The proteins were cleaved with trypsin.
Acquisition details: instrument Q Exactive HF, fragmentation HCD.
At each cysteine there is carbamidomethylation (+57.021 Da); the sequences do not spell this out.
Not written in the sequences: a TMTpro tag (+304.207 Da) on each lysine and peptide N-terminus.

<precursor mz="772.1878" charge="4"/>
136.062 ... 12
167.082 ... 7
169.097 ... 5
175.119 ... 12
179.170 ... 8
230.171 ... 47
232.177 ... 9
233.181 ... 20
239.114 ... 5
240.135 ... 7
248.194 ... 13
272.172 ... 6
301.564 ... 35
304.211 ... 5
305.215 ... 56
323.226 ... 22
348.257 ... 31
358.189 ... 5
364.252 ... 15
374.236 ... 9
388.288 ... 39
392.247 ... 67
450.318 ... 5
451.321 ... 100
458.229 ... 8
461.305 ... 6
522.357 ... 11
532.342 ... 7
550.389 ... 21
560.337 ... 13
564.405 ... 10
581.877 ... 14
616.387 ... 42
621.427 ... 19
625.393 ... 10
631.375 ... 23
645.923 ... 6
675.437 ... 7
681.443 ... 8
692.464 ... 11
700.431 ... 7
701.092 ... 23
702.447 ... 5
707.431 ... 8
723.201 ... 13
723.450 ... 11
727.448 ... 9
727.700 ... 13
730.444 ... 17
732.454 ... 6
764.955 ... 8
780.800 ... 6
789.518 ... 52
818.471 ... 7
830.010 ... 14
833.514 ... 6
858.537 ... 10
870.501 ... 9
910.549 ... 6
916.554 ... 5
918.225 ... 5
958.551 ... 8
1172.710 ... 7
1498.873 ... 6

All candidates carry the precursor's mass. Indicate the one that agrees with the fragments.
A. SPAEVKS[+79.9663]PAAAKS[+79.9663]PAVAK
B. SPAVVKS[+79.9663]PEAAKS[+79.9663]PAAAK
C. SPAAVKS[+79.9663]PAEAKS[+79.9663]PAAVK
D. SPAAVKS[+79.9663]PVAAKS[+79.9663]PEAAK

The answer is C.

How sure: 0.99
Interpreted peaks: int(PA) at 169.097; int(PAA) at 240.135; tag ion at 305.215; a1 at 364.252; b1 at 392.247; y1 at 451.321; a2 at 461.305; a3 at 532.342; y2 at 550.389; b3 at 560.337; b6^2 at 581.877; b7-98^2 at 616.387; y3 at 621.427; b4 at 631.375; y7-98^2 at 645.923; y4-17 at 675.437; y8-98^2 at 681.443; y4 at 692.464; b9-98^2 at 700.431; a5 at 702.447; b5 at 730.444; b10-98^2 at 764.955; y5 at 789.518; y11-98^2 at 830.010; y6-98 at 858.537